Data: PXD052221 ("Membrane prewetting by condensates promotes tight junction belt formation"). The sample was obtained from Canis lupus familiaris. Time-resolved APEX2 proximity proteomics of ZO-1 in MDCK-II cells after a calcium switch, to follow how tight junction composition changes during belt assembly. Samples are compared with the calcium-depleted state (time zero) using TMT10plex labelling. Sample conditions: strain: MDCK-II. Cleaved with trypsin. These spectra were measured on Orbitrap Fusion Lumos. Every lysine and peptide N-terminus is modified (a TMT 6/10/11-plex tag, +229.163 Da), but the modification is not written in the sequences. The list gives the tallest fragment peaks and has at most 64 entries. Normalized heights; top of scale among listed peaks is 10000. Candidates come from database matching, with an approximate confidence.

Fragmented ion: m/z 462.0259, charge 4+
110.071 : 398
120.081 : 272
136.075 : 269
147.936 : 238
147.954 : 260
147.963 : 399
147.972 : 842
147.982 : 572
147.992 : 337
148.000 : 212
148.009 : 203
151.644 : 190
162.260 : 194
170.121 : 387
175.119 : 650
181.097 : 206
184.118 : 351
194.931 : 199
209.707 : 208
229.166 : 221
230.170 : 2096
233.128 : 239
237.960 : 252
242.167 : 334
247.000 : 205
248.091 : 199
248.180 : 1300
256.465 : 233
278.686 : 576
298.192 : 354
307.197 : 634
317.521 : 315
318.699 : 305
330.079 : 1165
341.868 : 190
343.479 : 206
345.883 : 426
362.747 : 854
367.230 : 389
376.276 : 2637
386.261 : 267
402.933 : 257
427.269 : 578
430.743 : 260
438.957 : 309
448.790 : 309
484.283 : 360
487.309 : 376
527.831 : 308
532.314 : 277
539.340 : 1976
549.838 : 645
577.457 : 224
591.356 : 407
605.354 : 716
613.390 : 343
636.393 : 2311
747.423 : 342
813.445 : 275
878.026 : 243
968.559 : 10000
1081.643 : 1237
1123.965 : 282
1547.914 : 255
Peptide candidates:
- HKEDLQPYK (almost certain, 99%)
Calculated monoisotopic mass: 1844.0765 Da
Mass error: -1.1 ppm
Matched intensity: 60%
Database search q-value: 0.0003
Measured neutral mass: 1844.074 Da
Fragment ions: 968.559 = b(4), 376.276 = y(1), 636.393 = y(3), 230.170 = cleaved tag, 539.340 = y(2), 1081.643 = b(5), 362.747 = b(2)^2+, 605.354 = b(6)^2+, 427.269 = b(3)^2+, 110.071 = immonium H, 367.230 = b(1), 487.309 = int(KE), 184.118 = b(1)^2+, 747.423 = y(4)-NH3, 242.167 = b(2)^3+, 318.699 = y(3)^2+, 532.314 = b(5)-H2O^2+, 136.075 = immonium Y